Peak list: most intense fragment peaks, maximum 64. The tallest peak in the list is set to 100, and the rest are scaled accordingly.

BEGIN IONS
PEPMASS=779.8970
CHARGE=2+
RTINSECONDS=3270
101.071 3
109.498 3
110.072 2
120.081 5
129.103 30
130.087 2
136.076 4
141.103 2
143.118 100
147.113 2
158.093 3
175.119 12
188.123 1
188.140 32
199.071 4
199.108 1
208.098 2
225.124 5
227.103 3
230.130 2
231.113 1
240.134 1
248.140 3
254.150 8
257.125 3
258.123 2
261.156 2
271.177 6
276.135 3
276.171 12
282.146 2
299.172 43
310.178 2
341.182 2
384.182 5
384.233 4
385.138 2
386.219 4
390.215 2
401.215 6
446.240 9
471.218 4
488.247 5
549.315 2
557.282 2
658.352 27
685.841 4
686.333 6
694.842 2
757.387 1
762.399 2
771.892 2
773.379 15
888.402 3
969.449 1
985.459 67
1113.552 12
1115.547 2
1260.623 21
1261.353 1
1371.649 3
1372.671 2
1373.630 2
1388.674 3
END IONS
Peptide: (cam)-IQFKPDDGISPER
Confidence: 0.85
Also possible: none of these, 0.15
Chemical formula: C68H107N19O23 | Theoretical neutral mass: 1557.7787 Da | Explained intensity: 73% | Protein match: Far upstream element-binding protein 3 (FUBP3, Q96I24) | Location: 287-299 | Species: Homo sapiens | Neutral mass: 1557.779 Da | Order not fixed by the main ion series: G8-I9, P11-E12
Fragment annotation: Imm-Q (101.071) | Imm-F (120.081) | a_1 (143.118) | y_1-NH3 (158.093) | y_1 (175.119) | internal PE-CO (199.108) | internal PE (227.103) | internal QF-CO (248.140) | a_2 (271.177) | internal QF (276.135) | internal FK (276.171) | b_2-NH3 (282.146) | b_2 (299.172) | internal KPD (341.182) | internal PDDG (385.138) | y_3 (401.215) | b_3 (446.240) | y_4-NH3 (471.218) | y_4 (488.247) | y_10^2 (557.282) | y_6 (658.352) | y_12-H2O^2 (685.841) | y_12-NH3^2 (686.333) | y_12^2 (694.842) | y_7 (773.379) | y_8 (888.402) | y_9 (985.459) | y_10 (1113.552) | y_11 (1260.623) | y_12-NH3 (1371.649) | y_12 (1388.674)

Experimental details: Organisms in this study: Escherichia coli and Homo sapiens. The sample was digested using trypsin. Acquired with HCD fragmentation.